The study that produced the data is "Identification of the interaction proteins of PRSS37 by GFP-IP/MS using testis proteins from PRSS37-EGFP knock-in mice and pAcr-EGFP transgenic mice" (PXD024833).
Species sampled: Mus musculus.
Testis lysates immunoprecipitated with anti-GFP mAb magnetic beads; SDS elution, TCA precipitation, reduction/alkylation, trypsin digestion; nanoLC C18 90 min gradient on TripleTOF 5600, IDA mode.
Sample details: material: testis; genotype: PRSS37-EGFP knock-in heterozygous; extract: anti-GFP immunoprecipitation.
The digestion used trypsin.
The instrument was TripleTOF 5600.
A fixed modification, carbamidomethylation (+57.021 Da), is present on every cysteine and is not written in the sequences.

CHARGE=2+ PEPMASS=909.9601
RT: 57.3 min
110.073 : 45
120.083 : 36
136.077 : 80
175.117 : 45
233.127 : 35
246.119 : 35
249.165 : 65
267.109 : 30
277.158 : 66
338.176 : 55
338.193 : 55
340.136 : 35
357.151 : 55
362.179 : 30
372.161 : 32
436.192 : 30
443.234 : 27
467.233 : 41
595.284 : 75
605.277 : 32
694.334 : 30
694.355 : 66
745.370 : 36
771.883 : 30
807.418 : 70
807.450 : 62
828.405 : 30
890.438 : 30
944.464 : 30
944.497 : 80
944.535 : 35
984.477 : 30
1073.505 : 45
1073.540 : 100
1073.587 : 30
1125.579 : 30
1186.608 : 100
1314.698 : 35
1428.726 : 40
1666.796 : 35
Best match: YINNQLEHLVQEYR (99%)
PTMs: none
Formula: C81H123N23O25
Calculated monoisotopic mass: 1817.9060 Da
Cleavages seen: 12 of 13
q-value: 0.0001
Species: Mus musculus
Observed mass: 1817.906 Da
Matched peaks:
175.117,y1
338.176,y2
467.233,y3
595.284,y4
694.355,y5
807.450,y6
944.497,y7
1073.540,y8
1186.608,y9
1314.698,y10
1428.726,y11
771.883,y12++
277.158,b2
1125.579,b9
267.109,internal-EH
357.151,internal-NNQ
110.073,imm H
136.077,imm Y